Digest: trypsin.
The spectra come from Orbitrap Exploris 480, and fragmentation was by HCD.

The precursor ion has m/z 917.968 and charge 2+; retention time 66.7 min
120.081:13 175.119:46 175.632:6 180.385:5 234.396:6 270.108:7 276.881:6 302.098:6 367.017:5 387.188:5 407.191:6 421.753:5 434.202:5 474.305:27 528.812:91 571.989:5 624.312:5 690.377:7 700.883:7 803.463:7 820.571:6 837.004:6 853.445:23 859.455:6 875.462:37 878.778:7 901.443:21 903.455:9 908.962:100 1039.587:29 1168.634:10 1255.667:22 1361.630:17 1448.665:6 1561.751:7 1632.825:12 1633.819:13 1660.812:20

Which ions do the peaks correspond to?
175.119 -> y1 | 474.305 -> y4 | 690.377 -> y6 | 803.463 -> y7 | 528.812 -> y9(2+) | 700.883 -> y12(2+) | 853.445 -> y15(2+) | 1361.630 -> b12 | 1448.665 -> b13 | 1561.751 -> b14 | 1660.812 -> b15 | 1039.587 -> y9-NH3 | 1168.634 -> y10-NH3 | 1255.667 -> y11-NH3 | 270.108 -> b3-H2O | 1632.825 -> a15 | 908.962 -> p-H2O(2+) | 434.202 -> int. SAFQ | 120.081 -> imm. F | 1633.819 -> a15 M+1

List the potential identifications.
  ESAFQSEPRISESLVR, near certain

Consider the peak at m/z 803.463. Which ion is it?
That peak, m/z 803.463, is y7: the last 7 residues (ISESLVR), charge 1+.

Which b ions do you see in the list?
b12, b13, b14 and b15.

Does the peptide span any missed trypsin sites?
1 (after R9).

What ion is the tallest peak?
Peak at m/z 908.962, assigned p-H2O(2+): the whole peptide after loss of water.